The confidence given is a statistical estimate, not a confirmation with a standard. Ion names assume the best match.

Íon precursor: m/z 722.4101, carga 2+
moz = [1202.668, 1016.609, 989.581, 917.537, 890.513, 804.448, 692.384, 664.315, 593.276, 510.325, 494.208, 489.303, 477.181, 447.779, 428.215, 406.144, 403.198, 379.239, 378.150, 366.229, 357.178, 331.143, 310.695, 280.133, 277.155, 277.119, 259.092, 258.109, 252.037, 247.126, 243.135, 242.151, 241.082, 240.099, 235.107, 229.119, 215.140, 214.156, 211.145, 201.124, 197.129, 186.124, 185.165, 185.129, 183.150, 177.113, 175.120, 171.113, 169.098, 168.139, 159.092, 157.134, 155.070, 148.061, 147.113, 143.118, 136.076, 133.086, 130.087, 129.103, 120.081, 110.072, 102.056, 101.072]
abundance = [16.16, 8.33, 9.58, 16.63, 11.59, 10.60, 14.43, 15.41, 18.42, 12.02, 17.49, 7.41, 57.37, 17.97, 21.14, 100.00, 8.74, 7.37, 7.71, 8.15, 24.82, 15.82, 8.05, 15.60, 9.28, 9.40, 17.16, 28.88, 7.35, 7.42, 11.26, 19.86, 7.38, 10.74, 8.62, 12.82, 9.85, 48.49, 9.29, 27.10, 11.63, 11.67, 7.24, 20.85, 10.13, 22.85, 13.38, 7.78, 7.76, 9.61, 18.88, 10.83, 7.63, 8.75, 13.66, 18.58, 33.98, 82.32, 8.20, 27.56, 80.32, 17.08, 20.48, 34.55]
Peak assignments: y1 +K (147.11); y5 (489.30); y8 +ESV (804.45); y9 +I (917.54); y10 +V (1016.61); y12 +DA (1202.67); b2 +(cam)-AL (242.15); b3 +D (357.18); b4 +A (428.22); y1-H2O (129.10); y1-NH3 (130.09); a1 (101.07); a2 (214.16); immonium E (102.06)
Top candidate: (cam)-ALDAVIESVTGALK (likely)
Observed mass: 1442.806 Da

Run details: The proteins had been digested by trypsin. Peptides were fragmented with HCD and the spectra were recorded on Q Exactive.